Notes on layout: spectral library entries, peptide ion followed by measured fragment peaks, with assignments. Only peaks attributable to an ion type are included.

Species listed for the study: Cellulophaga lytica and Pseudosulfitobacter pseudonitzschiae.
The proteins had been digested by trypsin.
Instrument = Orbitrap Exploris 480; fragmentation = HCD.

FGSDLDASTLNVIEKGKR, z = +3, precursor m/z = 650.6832
```
1. 120.08;100.0 (F immonium)
2. 175.12;11.8 (y1+)
3. 177.10;16.9 (a2+)
4. 201.12;4.7 (internal-DL-CO)
5. 203.07;3.5 (internal-SD)
6. 205.10;35.4 (b2+)
7. 229.12;4.3 (internal-DL)
8. 242.08;4.8 (internal-GSD-H2O)
9. 260.09;6.5 (internal-GSD)
10. 292.13;8.7 (b3+)
11. 316.15;2.8 (internal-SDL)
12. 344.15;4.0 (internal-DLD)
13. 360.24;10.6 (y3+)
14. 365.73;2.7 (y6++)
15. 373.17;3.8 (internal-GSDL)
16. 389.14;7.3 (b4-H2O+)
17. 407.16;17.5 (b4+)
18. 431.18;4.5 (internal-SDLD)
19. 472.29;5.4 (y8++)
20. 488.33;12.8 (y4+)
21. 492.25;10.5 (a5+)
22. 502.23;4.0 (b5-H2O+)
23. 520.24;3.0 (b5+)
24. 528.83;5.8 (y9++)
25. 579.36;10.5 (y10++)
26. 614.36;3.3 (y11-NH3++)
27. 617.26;2.8 (b6-H2O+)
28. 617.37;18.4 (y5+)
29. 622.87;27.7 (y11++)
30. 644.68;6.4 (precursor-H2O+++)
31. 658.39;38.5 (y12++)
32. 706.89;4.4 (y13-H2O++)
33. 707.40;5.7 (y13-H2O++ iso1)
34. 715.90;71.0 (y13++)
35. 730.46;28.7 (y6+)
36. 763.94;3.8 (y14-NH3++)
37. 772.45;29.6 (y14++)
38. 821.45;2.9 (y15-NH3++)
39. 829.53;12.9 (y7+)
40. 829.96;22.4 (y15++)
41. 864.46;3.1 (y16-H2O++)
42. 873.48;31.1 (y16++)
43. 876.38;3.4 (b9-H2O+)
44. 892.99;6.2 (y17-H2O++)
45. 893.48;9.7 (y17-H2O++ iso1)
46. 901.99;49.2 (y17++)
47. 926.55;4.0 (y8-NH3+)
48. 943.57;28.1 (y8+)
49. 1056.66;12.0 (y9+)
50. 1157.70;8.2 (y10+)
51. 1244.73;9.9 (y11+)
52. 1315.77;5.0 (y12+)
53. 1430.79;4.6 (y13+)
```
Conf.: secure

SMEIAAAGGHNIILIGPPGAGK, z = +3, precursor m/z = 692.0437
```
1. 129.10;37.3 (y1-H2O+)
2. 143.08;36.0 (internal-AA)
3. 191.08;40.7 (a2+)
4. 219.08;35.2 (b2+)
5. 226.12;13.1 (internal-PGA)
6. 257.12;23.7 (internal-AAGG)
7. 348.12;51.7 (b3+)
8. 429.25;28.7 (y5+)
9. 461.20;10.7 (b4+)
10. 526.30;61.6 (y6+)
11. 583.32;100.0 (y7+)
12. 696.41;37.4 (y8+)
13. 736.42;14.7 (y16++)
14. 771.95;25.1 (y17++)
15. 807.46;44.9 (y18++)
16. 809.49;38.3 (y9+)
17. 864.00;20.6 (y19++)
18. 922.58;20.7 (y10+)
19. 928.53;22.7 (y20++)
20. 1039.47;16.8 (b11+)
21. 1152.54;22.7 (b12+)
22. 1265.64;21.0 (b13+)
23. 1378.72;12.0 (b14+)
```
Conf.: secure

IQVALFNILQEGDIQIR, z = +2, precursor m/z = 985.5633
```
1. 120.08;4.8 (F immonium)
2. 175.12;12.4 (y1+)
3. 200.14;4.2 (internal-QV-CO)
4. 225.12;9.2 (b2-NH3+)
5. 228.13;7.4 (internal-QV)
6. 242.15;82.2 (b2+)
7. 284.20;12.8 (internal-VAL)
8. 288.20;7.5 (y2+)
9. 299.17;13.2 (internal-QVA)
10. 341.22;44.2 (b3+)
11. 375.20;6.0 (internal-LFN)
12. 384.26;5.1 (a4+)
13. 395.23;11.0 (b4-NH3+)
14. 412.26;53.4 (b4+)
15. 416.26;21.9 (y3+)
16. 431.27;4.4 (internal-VALF)
17. 446.24;4.3 (internal-ALFN)
18. 488.29;5.6 (internal-LFNI)
19. 497.35;8.2 (a5+)
20. 525.34;16.8 (b5+)
21. 529.35;26.5 (y4+)
22. 644.37;8.2 (y5+)
23. 672.41;10.8 (b6+)
24. 701.40;37.2 (y6+)
25. 769.43;14.8 (b7-NH3+)
26. 786.45;12.9 (b7+)
27. 830.44;40.0 (y7+)
28. 882.51;5.3 (b8-NH3+)
29. 899.54;17.8 (b8+)
30. 940.49;4.3 (y8-H2O+)
31. 941.48;10.1 (y8-NH3+)
32. 958.50;55.4 (y8+)
33. 1071.58;100.0 (y9+)
34. 1184.67;30.2 (y10+)
35. 1281.67;5.0 (y11-NH3+)
36. 1298.71;66.1 (y11+)
37. 1445.78;66.6 (y12+)
38. 1558.86;25.8 (y13+)
39. 1629.90;19.6 (y14+)
40. 1630.90;21.5 (y14+ iso1)
41. 1728.98;11.2 (y15+)
```
Conf.: secure

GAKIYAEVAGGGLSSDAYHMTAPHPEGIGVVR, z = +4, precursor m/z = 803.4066
```
1. 110.07;18.9 (H immonium)
2. 136.08;19.1 (Y immonium)
3. 175.12;14.1 (y1+)
4. 201.09;17.0 (internal-AE)
5. 235.11;15.1 (internal-YA)
6. 257.16;44.4 (b3+)
7. 300.16;16.4 (internal-AEV)
8. 352.23;31.2 (b4-H2O+)
9. 364.15;33.5 (internal-YAE)
10. 370.25;100.0 (b4+)
11. 413.74;60.6 (y8++)
12. 463.22;15.0 (internal-YAEV)
13. 500.93;15.9 (y14+++)
14. 530.80;17.9 (y10++)
15. 533.31;36.7 (b5+)
16. 600.38;25.5 (y6+)
17. 604.35;25.3 (b6+)
18. 616.84;14.2 (y12++)
19. 675.33;25.7 (y19+++)
20. 682.36;28.1 (y13++)
21. 732.03;11.9 (y21+++)
22. 732.36;19.6 (y21+++ iso1)
23. 733.39;33.5 (b7+)
24. 750.89;40.0 (y14++)
25. 751.04;14.9 (y22+++)
26. 751.39;54.4 (y14++ iso1)
27. 770.04;54.0 (y23+++)
28. 793.73;62.8 (y24+++)
29. 799.16;11.1 (precursor-NH3++++)
30. 799.41;13.5 (precursor-NH3++++ iso1)
31. 826.48;88.6 (y8+)
32. 826.75;24.1 (y25+++)
33. 867.95;22.4 (y16++)
34. 869.76;13.2 (y26+++)
35. 903.49;21.3 (b9+)
36. 925.46;22.3 (y17++)
37. 947.80;18.7 (y28+++)
38. 948.13;42.5 (y28+++ iso1)
39. 968.97;37.5 (y18++)
40. 1012.49;76.1 (y19++)
41. 1060.59;42.6 (y10+)
42. 1074.56;17.6 (b12+)
43. 1097.55;21.0 (y21++)
44. 1126.06;27.5 (y22++)
45. 1131.63;11.8 (y11+)
46. 1154.56;83.8 (y23++)
47. 1190.08;68.5 (y24++)
48. 1232.67;14.7 (y12+)
49. 1239.61;13.1 (y25++)
```
Conf.: secure

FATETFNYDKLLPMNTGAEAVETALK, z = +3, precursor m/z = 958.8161
```
1. 120.08;37.8 (F immonium)
2. 129.10;28.8 (y1-H2O+)
3. 147.11;9.1 (y1+)
4. 191.12;21.1 (a2+)
5. 201.11;21.2 (b2-H2O+)
6. 219.11;31.2 (b2+)
7. 229.10;16.0 (internal-PM)
8. 231.10;8.8 (internal-TE)
9. 302.15;11.2 (b3-H2O+)
10. 320.16;13.8 (b3+)
11. 343.14;26.7 (internal-PMN)
12. 431.19;12.7 (b4-H2O+)
13. 432.28;17.0 (y4+)
14. 444.19;9.6 (internal-PMNT)
15. 449.20;9.7 (b4+)
16. 532.24;14.7 (b5-H2O+)
17. 561.33;19.0 (y5+)
18. 660.39;14.7 (y6+)
19. 707.35;19.0 (y14-H2O++)
20. 707.85;28.1 (y14-NH3++)
21. 716.36;87.6 (y14++)
22. 731.43;29.9 (y7+)
23. 860.48;22.4 (y8+)
24. 931.51;16.5 (y9+)
25. 951.00;11.1 (y18++)
26. 988.53;63.3 (y10+)
27. 1089.59;41.1 (y11+)
28. 1163.10;13.1 (y21++)
29. 1186.59;10.3 (y12-NH3+)
30. 1203.62;36.7 (y12+)
31. 1213.62;17.3 (y22++)
32. 1330.63;35.1 (b11+)
33. 1334.66;16.1 (y13+)
34. 1413.70;10.5 (y14-H2O+)
35. 1414.69;13.3 (y14-NH3+)
36. 1431.72;100.0 (y14+)
37. 1443.72;43.7 (b12+)
```
Conf.: secure

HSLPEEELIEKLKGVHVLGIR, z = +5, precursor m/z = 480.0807
```
1. 102.06;60.9 (E immonium)
2. 110.07;20.4 (H immonium)
3. 175.12;19.0 (y1+)
4. 225.10;32.0 (b2+)
5. 338.18;100.0 (b3+)
6. 345.23;20.0 (y3+)
7. 347.72;19.0 (y6++)
8. 450.29;16.8 (y12+++)
9. 458.31;38.6 (y4+)
10. 487.98;50.3 (y13+++)
11. 525.68;56.8 (y14+++)
12. 546.36;16.2 (y10++)
13. 557.38;29.2 (y5+)
14. 564.28;34.6 (b5+)
15. 568.69;28.6 (y15+++)
16. 610.41;25.7 (y11++)
17. 611.70;24.3 (y16+++)
18. 674.93;41.4 (y12++)
19. 731.46;20.7 (y13++)
20. 850.53;12.0 (y8+)
```
Conf.: secure